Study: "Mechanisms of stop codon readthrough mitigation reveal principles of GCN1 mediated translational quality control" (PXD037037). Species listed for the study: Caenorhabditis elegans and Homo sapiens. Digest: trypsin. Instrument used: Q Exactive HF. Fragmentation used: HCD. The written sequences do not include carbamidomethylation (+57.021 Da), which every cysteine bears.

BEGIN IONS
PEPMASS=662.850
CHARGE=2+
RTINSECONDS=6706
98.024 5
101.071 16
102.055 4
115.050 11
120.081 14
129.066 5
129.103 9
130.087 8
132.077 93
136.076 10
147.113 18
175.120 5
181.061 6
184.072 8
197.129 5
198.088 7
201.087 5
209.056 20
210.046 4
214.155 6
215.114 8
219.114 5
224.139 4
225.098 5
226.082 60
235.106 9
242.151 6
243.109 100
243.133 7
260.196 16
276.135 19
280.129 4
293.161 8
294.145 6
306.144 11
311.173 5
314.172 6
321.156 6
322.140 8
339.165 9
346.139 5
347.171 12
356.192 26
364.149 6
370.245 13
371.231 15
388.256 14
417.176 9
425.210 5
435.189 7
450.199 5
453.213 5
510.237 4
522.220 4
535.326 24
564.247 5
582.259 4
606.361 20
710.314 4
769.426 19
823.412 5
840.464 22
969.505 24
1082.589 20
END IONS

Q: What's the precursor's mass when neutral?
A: That works out to 1323.685 Da: (m/z − 1.00728) × 2.

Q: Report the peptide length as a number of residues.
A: Residue count: 11.

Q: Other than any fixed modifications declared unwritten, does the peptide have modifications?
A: No modification to report.

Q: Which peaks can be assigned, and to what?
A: b2 243.109, b2-NH3 226.082, b3 356.192, y8 969.505, y4 535.326, y7 840.464, y5 606.361, y9 1082.589, internal FQ 276.135, y6 769.426, y1 147.113, y2 260.196, Imm-Q 101.071, y3-NH3 371.231, Imm-F 120.081, y3 388.256, y3-H2O 370.245, internal AFQ 347.171, internal AYA 306.144, Imm-Y 136.076, b3-NH3 339.165, y1-H2O 129.103, internal AY 235.106, a2 215.114, y1-NH3 130.087, internal LE 243.133, internal EAYA 435.189, internal QL-CO 214.155, internal QL 242.151, internal LEA 314.172, internal EAY 364.149, internal AYAF 453.213, internal AF 219.114, internal EAY-H2O 346.139, b2-H2O 225.098, internal EA 201.087, internal YAFQ 510.237, Imm-E 102.055

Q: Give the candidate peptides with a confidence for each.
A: NQLEAYAFQIK (confidence 99%)